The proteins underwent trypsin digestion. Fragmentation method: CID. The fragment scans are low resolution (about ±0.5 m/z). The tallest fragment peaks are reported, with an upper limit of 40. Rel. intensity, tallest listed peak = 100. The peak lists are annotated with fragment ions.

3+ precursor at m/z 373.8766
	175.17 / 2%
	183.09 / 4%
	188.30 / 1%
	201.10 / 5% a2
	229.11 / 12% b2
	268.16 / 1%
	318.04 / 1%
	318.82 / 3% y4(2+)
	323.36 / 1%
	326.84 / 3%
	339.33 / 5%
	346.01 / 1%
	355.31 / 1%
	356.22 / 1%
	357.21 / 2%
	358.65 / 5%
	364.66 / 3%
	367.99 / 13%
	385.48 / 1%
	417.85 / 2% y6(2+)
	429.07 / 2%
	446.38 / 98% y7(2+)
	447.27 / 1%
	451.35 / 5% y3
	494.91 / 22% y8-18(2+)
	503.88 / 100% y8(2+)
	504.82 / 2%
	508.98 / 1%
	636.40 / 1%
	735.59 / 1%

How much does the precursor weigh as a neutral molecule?
1118.608 Da, found by subtracting 1.00728 from the m/z and multiplying the difference by 3.

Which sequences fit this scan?
#1 IDGVVK[+57.0215]FER: 85%

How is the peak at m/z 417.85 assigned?
Ion: y6(2+). m/z: 417.85. Corresponds to the last 6 residues (VVKFER), charge 2+.